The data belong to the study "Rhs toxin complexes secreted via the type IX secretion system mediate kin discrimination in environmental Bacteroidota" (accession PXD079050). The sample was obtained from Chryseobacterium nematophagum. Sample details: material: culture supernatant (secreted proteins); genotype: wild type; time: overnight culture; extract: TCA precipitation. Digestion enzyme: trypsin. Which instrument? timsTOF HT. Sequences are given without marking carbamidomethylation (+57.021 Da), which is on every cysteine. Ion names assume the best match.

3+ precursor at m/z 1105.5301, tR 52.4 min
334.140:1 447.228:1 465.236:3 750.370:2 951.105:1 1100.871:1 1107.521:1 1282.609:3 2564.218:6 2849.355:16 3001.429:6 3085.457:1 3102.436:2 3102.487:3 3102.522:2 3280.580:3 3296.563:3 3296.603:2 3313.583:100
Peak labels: 334.140 [b3-18]; 447.228 [b4-18]; 465.236 [b4]; 750.370 [b7]; 1282.609 [y23^2+]; 2564.218 [y23]; 2849.355 [y26]; 3313.583 [precursor]
Candidate: YSTLPTSPCGTFTYGQVEDYTINIASSGKR picked at isotope +1
Certainty: 0.60